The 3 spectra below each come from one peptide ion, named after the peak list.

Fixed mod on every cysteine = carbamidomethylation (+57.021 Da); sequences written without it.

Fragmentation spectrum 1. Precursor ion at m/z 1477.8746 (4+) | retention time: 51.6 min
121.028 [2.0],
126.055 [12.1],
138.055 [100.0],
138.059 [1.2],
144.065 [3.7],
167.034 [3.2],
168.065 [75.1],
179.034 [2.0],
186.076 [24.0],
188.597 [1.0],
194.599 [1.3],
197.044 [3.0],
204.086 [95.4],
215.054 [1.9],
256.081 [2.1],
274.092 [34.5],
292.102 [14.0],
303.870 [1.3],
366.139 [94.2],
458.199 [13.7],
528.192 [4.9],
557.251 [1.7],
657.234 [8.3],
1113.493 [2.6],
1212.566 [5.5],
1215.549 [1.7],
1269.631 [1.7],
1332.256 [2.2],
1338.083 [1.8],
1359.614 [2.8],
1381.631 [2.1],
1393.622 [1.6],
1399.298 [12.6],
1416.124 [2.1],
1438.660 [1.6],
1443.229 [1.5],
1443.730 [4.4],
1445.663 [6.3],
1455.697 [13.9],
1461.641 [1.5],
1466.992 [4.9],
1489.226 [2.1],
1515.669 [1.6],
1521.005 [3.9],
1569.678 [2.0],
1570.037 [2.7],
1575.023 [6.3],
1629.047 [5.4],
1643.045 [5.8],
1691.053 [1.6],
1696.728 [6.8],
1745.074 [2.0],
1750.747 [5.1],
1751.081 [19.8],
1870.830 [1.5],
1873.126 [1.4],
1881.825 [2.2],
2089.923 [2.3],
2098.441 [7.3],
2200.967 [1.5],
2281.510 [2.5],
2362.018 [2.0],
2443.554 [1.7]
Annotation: b4 (458.199), b9 (1113.493), b9^2 (557.251), b10 (1212.566), b12 (1438.660), b16 (1881.825), b24^2 (1381.631), b25^2 (1445.663), ox HexNAc fragment (138.055), ox HexNAc fragment (144.065), ox HexNAc-2H2O (168.065), ox HexNAc-H2O (186.076), ox HexNAc (204.086), ox NeuAc-H2O (274.092), ox NeuAc (292.102), ox HexHexNAc (366.139), ox Hex2HexNAc (528.192), ox HexHexNAcNeuAc (657.234), Y1^3 (1399.298), Y2^3 (1466.992), Y3^3 (1521.005), Y4^3 (1575.023), Y5^3 (1629.047), Y1^2 (2098.441), Y4^2 (2362.018)
Best match: REGDHEFLEVPEAQEDVEATFPVHQPGN[Glycan:HexNAc4Hex5NeuAc1]YSCSYR isolated at M+2, 90%
Mods: an N-glycan of composition HexNAc4Hex5NeuAc1 on N28
Calculated mass: 5905.4478 Da

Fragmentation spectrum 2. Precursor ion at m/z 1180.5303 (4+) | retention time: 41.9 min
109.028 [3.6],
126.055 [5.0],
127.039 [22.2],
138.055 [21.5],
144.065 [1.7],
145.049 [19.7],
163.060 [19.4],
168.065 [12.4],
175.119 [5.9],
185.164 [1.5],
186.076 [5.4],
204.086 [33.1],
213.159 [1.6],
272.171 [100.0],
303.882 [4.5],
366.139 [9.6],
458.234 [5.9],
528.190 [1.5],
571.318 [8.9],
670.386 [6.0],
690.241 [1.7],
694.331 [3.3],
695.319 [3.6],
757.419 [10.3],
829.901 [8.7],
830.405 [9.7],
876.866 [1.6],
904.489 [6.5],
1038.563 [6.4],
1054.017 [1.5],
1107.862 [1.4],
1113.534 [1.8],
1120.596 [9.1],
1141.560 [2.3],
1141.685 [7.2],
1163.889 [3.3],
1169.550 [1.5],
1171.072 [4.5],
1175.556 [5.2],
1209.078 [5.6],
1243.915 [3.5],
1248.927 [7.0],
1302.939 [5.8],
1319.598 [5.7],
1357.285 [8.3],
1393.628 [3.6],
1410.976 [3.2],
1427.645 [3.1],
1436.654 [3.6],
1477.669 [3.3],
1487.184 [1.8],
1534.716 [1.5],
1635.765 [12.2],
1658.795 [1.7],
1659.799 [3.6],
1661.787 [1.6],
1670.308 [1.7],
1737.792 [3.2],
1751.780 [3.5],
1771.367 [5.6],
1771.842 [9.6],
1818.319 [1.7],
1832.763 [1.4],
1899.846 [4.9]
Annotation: y1 (175.119), y2 (272.171), y4 (458.234), y5 (571.318), y6 (670.386), y7 (757.419), y8 (904.489), y13 (1436.654), y15 (1751.780), b2 (213.159), a2 (185.164), ox HexNAc fragment (138.055), ox HexNAc fragment (144.065), ox HexNAc-2H2O (168.065), ox HexNAc-H2O (186.076), ox HexNAc (204.086), ox HexHexNAc (366.139), ox Hex2HexNAc (528.190), Y0^3 (1113.534), Y2^3 (1248.927), Y3^3 (1302.939), Y5^3 (1410.976)
Best match: VIVTSKHNN[Glycan:HexNAc2Hex6]DTQHIWESDSNEFSVIADPR isolated at M+2, 90%
Mods: an N-glycan of composition HexNAc2Hex6 on N9
Calculated mass: 4716.0720 Da

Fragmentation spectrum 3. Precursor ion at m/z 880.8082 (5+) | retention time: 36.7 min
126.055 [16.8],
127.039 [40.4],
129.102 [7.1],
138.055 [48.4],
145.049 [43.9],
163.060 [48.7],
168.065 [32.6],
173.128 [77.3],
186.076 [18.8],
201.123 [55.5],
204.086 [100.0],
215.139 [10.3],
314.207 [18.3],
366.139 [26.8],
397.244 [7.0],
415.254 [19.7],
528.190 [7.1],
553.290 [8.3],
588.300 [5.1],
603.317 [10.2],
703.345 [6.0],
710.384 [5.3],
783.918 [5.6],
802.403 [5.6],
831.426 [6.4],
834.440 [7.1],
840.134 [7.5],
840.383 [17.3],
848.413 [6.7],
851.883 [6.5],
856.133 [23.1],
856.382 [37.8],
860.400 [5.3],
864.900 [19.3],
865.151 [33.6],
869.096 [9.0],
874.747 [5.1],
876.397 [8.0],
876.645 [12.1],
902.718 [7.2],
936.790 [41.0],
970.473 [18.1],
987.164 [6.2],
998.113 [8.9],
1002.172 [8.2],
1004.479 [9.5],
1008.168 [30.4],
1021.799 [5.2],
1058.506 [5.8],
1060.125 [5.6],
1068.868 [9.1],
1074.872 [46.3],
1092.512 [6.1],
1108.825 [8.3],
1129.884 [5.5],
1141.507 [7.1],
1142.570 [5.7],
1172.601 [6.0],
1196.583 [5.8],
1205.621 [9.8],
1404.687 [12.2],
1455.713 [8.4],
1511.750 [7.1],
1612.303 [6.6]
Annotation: y10 (1205.621), y10^2 (603.317), y12^2 (710.384), y13^2 (783.918), y14^2 (834.440), y23^3 (869.096), b2 (201.123), b3 (314.207), b4 (415.254), y1-18 (129.102), b4-18 (397.244), a2 (173.128), ox HexNAc fragment (138.055), ox HexNAc-2H2O (168.065), ox HexNAc-H2O (186.076), ox HexNAc (204.086), ox HexHexNAc (366.139), ox Hex2HexNAc (528.190), Y1^3 (1074.872), Y2^3 (1142.570), Y3^3 (1196.583), int(LT) (215.139)
Best match: TVLTPATNHM[Oxidation]GN[Glycan:HexNAc2Hex6]VTFTIPANREFKSEK isolated at M+2, 90%
Mods: oxidation on M10 and an N-glycan of composition HexNAc2Hex6 on N12
Calculated mass: 4396.9990 Da

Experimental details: The origin of the sample is Homo sapiens. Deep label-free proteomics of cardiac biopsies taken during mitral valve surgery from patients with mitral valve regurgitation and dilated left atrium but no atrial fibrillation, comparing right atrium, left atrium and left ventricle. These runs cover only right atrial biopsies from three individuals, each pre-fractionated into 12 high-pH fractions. Proteolysis was carried out with trypsin. Which instrument and fragmentation? Q Exactive and HCD.